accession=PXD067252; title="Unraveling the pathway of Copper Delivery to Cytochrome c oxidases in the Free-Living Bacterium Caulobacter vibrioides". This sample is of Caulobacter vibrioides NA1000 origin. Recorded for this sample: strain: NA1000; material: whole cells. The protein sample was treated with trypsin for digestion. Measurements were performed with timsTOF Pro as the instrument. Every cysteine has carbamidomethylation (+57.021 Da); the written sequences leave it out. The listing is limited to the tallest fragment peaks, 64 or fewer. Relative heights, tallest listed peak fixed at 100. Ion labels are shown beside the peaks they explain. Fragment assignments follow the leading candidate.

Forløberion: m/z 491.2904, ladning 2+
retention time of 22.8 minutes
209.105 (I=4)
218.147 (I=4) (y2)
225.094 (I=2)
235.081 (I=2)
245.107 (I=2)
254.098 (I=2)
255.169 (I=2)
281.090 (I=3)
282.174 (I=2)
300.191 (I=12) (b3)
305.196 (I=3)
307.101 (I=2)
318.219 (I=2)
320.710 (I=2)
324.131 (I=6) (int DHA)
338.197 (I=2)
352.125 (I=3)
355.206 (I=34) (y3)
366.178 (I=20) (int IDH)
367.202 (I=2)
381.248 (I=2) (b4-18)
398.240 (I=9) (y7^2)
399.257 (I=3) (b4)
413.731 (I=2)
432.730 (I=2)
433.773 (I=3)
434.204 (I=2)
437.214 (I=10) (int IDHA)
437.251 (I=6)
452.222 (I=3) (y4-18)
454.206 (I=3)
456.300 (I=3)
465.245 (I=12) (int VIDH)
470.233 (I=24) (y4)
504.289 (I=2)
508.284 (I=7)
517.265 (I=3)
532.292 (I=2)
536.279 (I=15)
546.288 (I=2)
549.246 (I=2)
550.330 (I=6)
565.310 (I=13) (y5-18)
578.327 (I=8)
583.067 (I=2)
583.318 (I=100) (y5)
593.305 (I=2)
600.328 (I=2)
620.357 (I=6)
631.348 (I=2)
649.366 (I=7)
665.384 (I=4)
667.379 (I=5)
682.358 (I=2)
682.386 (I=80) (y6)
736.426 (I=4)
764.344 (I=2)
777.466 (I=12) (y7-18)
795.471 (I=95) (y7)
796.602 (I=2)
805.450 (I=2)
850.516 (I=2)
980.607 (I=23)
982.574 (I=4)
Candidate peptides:
- SVLVIDHAK (high, 99%)
Mods: none | Theoretical neutral mass: 980.5655 Da | Bond coverage: 6 of 8 | Organism: Caulobacter vibrioides | Observed mass: 980.566 Da | Order not fixed by the main ion series: S1-V2, A8-K9